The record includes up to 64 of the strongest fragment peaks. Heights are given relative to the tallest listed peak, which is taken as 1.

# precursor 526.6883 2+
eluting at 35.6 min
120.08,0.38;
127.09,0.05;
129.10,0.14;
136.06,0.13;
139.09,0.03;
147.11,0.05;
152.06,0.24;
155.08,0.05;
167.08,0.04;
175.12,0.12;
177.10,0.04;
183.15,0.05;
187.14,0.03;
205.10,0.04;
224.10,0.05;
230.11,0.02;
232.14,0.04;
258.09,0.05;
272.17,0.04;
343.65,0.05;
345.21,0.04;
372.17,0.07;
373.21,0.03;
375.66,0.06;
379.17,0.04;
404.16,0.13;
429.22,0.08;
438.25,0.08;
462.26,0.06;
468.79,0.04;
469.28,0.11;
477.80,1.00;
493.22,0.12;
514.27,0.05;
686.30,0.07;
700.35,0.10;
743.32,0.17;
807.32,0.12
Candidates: {"FGS[+79.9663]GMNM[+15.9949]GR": "99%"}
Modified residues: phosphorylation on S3 and oxidation on M7 | Formula: C38H62N13O16PS2 | Monoisotopic mass: 1051.3617 Da | Explained intensity: 29% | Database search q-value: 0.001 | Organism: Homo sapiens
Fragment annotation:
120.08,0.38 immonium F;
127.09,0.05 ?;
129.10,0.14 ?;
136.06,0.13 ?;
139.09,0.03 ?;
147.11,0.05 ?;
152.06,0.24 ?;
155.08,0.05 ?;
167.08,0.04 ?;
175.12,0.12 y1+;
177.10,0.04 a2+;
183.15,0.05 ?;
187.14,0.03 ?;
205.10,0.04 b2+;
224.10,0.05 ?;
230.11,0.02 ?;
232.14,0.04 y2+;
258.09,0.05 ?;
272.17,0.04 ?;
343.65,0.05 ?;
345.21,0.04 ?;
372.17,0.07 ?;
373.21,0.03 ?;
375.66,0.06 y7-H3PO4++;
379.17,0.04 y3+;
404.16,0.13 y8-H3PO4++;
429.22,0.08 y4-CH4SO+;
438.25,0.08 ?;
462.26,0.06 ?;
468.79,0.04 ?;
469.28,0.11 ?;
477.80,1.00 ?;
493.22,0.12 y4+;
514.27,0.05 ?;
686.30,0.07 ?;
700.35,0.10 ?;
743.32,0.17 ?;
807.32,0.12 y8-H3PO4+

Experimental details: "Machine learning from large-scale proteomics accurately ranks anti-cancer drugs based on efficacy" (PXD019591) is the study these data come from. The sample is from Homo sapiens. The proteins were cleaved with trypsin. Mass spectrometer: Q Exactive Plus.